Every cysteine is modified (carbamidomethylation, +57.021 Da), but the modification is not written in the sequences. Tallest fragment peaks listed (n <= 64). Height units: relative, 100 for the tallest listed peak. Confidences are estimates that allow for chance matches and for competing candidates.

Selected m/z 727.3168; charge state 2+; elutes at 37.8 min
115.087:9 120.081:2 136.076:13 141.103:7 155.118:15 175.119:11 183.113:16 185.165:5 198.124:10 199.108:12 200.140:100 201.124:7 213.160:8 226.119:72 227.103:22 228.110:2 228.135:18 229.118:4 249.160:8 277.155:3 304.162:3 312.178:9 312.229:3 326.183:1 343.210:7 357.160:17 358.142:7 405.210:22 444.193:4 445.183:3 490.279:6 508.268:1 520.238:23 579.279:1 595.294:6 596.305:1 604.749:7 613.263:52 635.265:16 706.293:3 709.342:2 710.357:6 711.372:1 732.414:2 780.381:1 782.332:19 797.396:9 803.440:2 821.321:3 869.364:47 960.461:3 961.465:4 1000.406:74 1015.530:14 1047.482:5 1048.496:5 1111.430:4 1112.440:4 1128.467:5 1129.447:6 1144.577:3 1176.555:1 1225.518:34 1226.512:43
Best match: N[Deamidated]IPQMSFDDTER [probable]
Formula: C60H92N16O24S
Calculated mass: 1452.6191 Da
Precursor error: -0.0 ppm
Intensity explained: 48%
Taxon: Homo sapiens
Neutral mass: 1452.619 Da
Ion assignments: y8 at 1000.406, y10^2+ at 613.263, y7 at 869.364, y10 isotope at 1226.512, y10 at 1225.518, y4 at 520.238, y3 at 405.210, y6 at 782.332, int(PQM) at 357.160, y5 at 635.265, y1 at 175.119, y10-17^2+ at 604.749, a2 at 201.124, y9 at 1128.467, b2 at 229.118, y9-17 isotope at 1112.440, y9-17 at 1111.430, int(PQMS) at 444.193, int(PQMSFD) at 706.293, y2 at 304.162, Imm-F at 120.081

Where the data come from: The sample derives from Homo sapiens. The digestion used trypsin. For these spectra the fragmentation method was HCD.